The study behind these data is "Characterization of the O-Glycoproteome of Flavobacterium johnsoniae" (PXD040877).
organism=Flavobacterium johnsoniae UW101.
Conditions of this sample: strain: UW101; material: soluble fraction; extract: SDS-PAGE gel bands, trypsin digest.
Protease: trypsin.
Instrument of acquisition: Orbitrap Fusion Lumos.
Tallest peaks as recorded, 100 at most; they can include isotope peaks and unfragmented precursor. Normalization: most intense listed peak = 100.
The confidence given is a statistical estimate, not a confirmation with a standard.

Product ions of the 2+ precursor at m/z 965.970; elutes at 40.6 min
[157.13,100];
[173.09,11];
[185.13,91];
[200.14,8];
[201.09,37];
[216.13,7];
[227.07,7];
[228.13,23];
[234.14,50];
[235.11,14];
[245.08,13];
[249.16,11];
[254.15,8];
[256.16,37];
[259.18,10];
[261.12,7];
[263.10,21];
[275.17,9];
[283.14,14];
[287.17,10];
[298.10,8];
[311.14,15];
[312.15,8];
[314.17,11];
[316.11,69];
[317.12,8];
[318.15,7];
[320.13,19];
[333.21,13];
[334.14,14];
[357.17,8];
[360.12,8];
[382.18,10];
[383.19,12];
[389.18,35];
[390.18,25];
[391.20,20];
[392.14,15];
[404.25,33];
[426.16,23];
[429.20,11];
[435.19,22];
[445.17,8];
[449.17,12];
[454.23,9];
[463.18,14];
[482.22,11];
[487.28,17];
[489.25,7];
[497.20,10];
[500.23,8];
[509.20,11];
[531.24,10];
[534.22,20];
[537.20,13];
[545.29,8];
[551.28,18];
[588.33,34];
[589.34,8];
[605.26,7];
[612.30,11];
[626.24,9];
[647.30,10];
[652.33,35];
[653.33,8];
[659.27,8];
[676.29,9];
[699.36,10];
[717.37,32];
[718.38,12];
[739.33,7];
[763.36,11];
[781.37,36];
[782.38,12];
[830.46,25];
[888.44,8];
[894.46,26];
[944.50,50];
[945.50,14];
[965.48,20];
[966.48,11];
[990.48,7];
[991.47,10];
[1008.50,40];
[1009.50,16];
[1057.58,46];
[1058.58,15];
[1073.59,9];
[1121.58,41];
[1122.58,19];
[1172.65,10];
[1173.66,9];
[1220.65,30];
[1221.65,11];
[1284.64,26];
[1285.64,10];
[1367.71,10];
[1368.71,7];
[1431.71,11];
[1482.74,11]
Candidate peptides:
1. AIAEDFYLNLETM[Oxidation]AVSK [99%]
PTMs: oxidation on M13
Theoretical neutral mass: 1929.9394 Da
Share of listed intensity explained: 68%
Residues the ladder does not order: A1-I2, E4-D5, S16-K17
Peak assignments: 157.13 a2, 185.13 b2, 216.13 y2-H2O, 234.14 y2, 256.16 b3, 298.10 internal-AED-H2O, 314.17 internal-IAE, 316.11 internal-AED, 317.12 internal-AED 13C, 318.15 internal-M[Oxidation]AV, 320.13 internal-TM[Oxidation]A, 333.21 y3, 357.17 internal-NLE, 391.20 internal-YLN, 392.14 internal-EDF, 404.25 y4, 426.16 internal-DFY, 429.20 internal-IAED, 449.17 internal-ETM[Oxidation]A, 463.18 internal-AEDF, 482.22 b5-H2O, 487.28 y5-CH4SO, 500.23 b5, 551.28 y5, 588.33 y6-CH4SO, 589.34 y6-CH4SO 13C, 647.30 b6, 652.33 y6, 653.33 y6 13C, 717.37 y7-CH4SO, 718.38 y7-CH4SO 13C, 763.36 y7-H2O, 781.37 y7, 782.38 y7 13C, 830.46 y8-CH4SO, 894.46 y8, 944.50 y9-CH4SO, 945.50 y9-CH4SO 13C, 990.48 y9-H2O, 991.47 y9-NH3, 1008.50 y9, 1009.50 y9 13C, 1057.58 y10-CH4SO, 1058.58 y10-CH4SO 13C, 1121.58 y10, 1122.58 y10 13C, 1220.65 y11-CH4SO, 1221.65 y11-CH4SO 13C, 1284.64 y11, 1285.64 y11 13C, 1367.71 y12-CH4SO, 1368.71 y12-CH4SO 13C, 1431.71 y12, 1482.74 y13-CH4SO